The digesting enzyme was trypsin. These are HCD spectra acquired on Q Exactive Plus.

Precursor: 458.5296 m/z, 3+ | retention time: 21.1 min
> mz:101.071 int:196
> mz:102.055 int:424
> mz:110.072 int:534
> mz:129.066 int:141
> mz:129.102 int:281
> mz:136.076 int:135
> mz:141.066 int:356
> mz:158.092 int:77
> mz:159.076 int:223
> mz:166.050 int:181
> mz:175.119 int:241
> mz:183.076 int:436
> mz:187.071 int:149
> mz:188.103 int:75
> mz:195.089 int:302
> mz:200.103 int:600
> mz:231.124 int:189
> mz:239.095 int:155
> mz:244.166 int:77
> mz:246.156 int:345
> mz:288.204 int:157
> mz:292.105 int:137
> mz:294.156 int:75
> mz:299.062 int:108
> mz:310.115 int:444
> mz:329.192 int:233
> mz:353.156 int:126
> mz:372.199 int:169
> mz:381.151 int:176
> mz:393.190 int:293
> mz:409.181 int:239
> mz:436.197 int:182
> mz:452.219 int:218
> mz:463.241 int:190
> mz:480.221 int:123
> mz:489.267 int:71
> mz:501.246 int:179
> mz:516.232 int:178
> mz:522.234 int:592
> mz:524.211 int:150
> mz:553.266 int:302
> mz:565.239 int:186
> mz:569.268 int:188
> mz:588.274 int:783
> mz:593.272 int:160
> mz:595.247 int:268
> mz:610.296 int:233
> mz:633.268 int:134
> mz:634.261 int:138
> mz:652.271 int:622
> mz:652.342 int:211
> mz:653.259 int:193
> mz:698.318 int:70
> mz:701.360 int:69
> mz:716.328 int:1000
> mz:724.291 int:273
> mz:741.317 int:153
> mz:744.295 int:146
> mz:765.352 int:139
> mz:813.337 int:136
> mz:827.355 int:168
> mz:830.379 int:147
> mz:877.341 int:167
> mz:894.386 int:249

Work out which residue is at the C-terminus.
Arginine [R].

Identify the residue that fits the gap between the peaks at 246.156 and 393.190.
The observed gap, 147.034, agrees with the residue mass of methionine (M) with oxidation, 147.035.

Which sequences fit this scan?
{"ADGHVDEQEM[Oxidation]AR": "99%"}

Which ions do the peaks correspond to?
| m/z | ion |
|---|---|
| 101.071 | immonium Q |
| 102.055 | immonium E |
| 110.072 | immonium H |
| 158.092 | y1-17 |
| 159.076 | a2 |
| 175.119 | y1 |
| 187.071 | b2 |
| 246.156 | y2 |
| 294.156 | int. GHV |
| 310.115 | int. DGH |
| 329.192 | y3-64 |
| 353.156 | a4 |
| 381.151 | b4 |
| 393.190 | y3 |
| 409.181 | int. DGHV |
| 480.221 | b5 |
| 522.234 | y4 |
| 595.247 | b6 |
| 633.268 | y5-17 |
| 724.291 | b7 |
| 877.341 | y7-17 |

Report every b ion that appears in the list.
b2, b4, b5, b6 and b7.

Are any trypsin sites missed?
None present.

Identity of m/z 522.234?
m/z 522.234 = y4; the last 4 residues (EMAR), charge 1+.